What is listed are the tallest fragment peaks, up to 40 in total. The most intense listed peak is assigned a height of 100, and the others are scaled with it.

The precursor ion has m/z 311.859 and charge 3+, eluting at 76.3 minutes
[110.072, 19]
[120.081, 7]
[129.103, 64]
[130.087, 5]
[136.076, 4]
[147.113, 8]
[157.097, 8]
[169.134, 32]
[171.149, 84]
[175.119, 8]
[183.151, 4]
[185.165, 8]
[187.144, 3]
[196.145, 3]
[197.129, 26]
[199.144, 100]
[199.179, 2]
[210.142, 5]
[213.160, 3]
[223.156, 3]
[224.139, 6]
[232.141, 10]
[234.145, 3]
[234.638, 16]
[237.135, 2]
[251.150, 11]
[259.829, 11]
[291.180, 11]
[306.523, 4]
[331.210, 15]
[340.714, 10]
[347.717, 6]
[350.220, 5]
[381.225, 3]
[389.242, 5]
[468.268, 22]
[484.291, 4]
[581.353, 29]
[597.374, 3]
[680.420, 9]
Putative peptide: GVPVLHVGR, probability 99%
Molecular formula: C42H72N14O10
Theoretical neutral mass: 932.5556 Da
Protein: rRNA methyltransferase 1, mitochondrial (MRM1, A0A8V1AB93)
Protein's organism: Gallus gallus
Measured neutral mass: 932.555 Da
Order not shown by the fragments: G1-V2
Assigned peaks:
[110.072, 19] [imm H]
[120.081, 7] [unknown]
[129.103, 64] [a2]
[130.087, 5] [unknown]
[136.076, 4] [unknown]
[147.113, 8] [unknown]
[157.097, 8] [b2]
[169.134, 32] [unknown]
[171.149, 84] [unknown]
[175.119, 8] [y1]
[183.151, 4] [unknown]
[185.165, 8] [unknown]
[187.144, 3] [unknown]
[196.145, 3] [unknown]
[197.129, 26] [unknown]
[199.144, 100] [unknown]
[199.179, 2] [unknown]
[210.142, 5] [unknown]
[213.160, 3] [unknown]
[223.156, 3] [unknown]
[224.139, 6] [unknown]
[232.141, 10] [y2]
[234.145, 3] [unknown]
[234.638, 16] [y4^2]
[237.135, 2] [unknown]
[251.150, 11] [unknown]
[259.829, 11] [y7^3]
[291.180, 11] [y5^2]
[306.523, 4] [unknown]
[331.210, 15] [y3]
[340.714, 10] [y6^2]
[347.717, 6] [unknown]
[350.220, 5] [VLH internal]
[381.225, 3] [unknown]
[389.242, 5] [y7^2]
[468.268, 22] [y4]
[484.291, 4] [unknown]
[581.353, 29] [y5]
[597.374, 3] [unknown]
[680.420, 9] [y6]

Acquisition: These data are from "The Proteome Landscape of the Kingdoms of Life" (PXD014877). Recorded for this sample: organism: Gallus gallus; fraction: high-pH fraction 7. The protease here was trypsin. Note that the data were acquired on Q Exactive with HCD fragmentation.